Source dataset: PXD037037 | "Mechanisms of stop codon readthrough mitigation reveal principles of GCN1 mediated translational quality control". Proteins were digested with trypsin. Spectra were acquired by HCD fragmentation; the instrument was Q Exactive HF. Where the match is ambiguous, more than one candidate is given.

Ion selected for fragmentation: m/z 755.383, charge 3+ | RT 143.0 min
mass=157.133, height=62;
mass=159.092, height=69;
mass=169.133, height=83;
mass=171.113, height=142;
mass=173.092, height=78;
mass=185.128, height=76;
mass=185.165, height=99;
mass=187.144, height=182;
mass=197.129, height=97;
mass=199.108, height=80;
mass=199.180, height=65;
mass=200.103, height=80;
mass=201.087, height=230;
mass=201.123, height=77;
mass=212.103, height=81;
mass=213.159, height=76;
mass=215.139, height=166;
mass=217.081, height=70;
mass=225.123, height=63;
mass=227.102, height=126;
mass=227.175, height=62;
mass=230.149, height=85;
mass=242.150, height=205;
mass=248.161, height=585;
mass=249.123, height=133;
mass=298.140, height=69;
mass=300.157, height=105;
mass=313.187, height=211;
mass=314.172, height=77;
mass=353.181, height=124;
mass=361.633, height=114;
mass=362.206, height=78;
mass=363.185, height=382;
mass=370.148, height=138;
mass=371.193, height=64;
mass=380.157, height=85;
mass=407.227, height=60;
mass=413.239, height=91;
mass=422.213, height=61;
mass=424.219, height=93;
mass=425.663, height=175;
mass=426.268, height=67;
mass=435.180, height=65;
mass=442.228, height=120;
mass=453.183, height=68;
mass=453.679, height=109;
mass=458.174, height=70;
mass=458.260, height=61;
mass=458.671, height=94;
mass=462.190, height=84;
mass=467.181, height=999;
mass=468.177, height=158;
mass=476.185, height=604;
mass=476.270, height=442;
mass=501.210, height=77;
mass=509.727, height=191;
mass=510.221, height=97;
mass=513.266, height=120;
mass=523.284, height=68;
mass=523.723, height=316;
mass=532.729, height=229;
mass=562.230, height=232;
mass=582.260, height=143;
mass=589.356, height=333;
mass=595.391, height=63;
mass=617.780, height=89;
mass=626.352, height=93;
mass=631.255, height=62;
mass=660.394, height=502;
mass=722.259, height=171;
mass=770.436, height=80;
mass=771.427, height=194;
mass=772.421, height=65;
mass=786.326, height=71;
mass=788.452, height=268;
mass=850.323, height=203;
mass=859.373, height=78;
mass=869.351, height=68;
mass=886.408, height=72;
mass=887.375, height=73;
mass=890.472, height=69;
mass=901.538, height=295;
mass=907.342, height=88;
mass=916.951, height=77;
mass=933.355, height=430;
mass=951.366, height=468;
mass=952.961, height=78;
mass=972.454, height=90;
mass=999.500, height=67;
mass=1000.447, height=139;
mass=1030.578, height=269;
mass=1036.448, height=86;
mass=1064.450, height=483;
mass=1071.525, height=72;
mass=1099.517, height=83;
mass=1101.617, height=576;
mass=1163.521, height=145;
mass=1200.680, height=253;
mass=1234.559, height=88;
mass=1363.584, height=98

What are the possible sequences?
M(ox)REEC(cam)QTLVAELQALLDTK
How sure: 99%

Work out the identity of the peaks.
467.181 [b7-H2O++] | 476.185 [b7++] | 248.161 [y2+] | 1101.617 [y10+] | 660.394 [y6+] | 1064.450 [b8+] | 951.366 [b7+] | 476.270 [y4+] | 933.355 [b7-H2O+] | 363.185 [y3+] | 589.356 [y5+] | 523.723 [b8-H2O++] | 901.538 [y8+] | 1030.578 [y9+] | 788.452 [y7+] | 1200.680 [y11+] | 562.230 [b4+] | 201.087 [int. AE] | 532.729 [b8++] | 313.187 [int. LQA] | 242.150 [int. LQ] | 850.323 [b6+] | 771.427 [y7-NH3+] | 187.144 [int. TL-CO] | 425.663 [b6++] | 722.259 [b5+] | 215.139 [int. TL] | 1163.521 [b9+] | 582.260 [b9++] | 171.113 [int. VA] | 1000.447 [b8-CH4SO+] | 353.181 [int. ELQ-H2O] | 442.228 [int. AELQ] | 361.633 [b5++] | 300.157 [int. VAE] | 185.165 [int. LV-CO] | 1363.584 [b11+] | 197.129 [int. TL-H2O] | 413.239 [int. LVAE] | 617.780 [b10++] | 1234.559 [b10+] | 1036.448 [a8+] | 230.149 [y2-H2O+] | 1099.517 [b9-CH4SO+] | 200.103 [int. QA] | 770.436 [y7-H2O+] | 173.092 [y3-H2O++] | 314.172 [int. AEL] | 213.159 [int. LV] | 185.128 [int. AL] | 217.081 [int. DT] | 426.268 [int. LQAL] | 199.180 [int. LL-CO] | 371.193 [int. ELQ] | 157.133 [int. AL-CO] | 227.175 [int. LL] | 458.260 [y4-H2O+]

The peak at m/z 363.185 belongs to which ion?
The peak at m/z 363.185 belongs to y3+, i.e. the last 3 residues (DTK), charge 1+.

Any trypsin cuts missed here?
1 missed, following R2.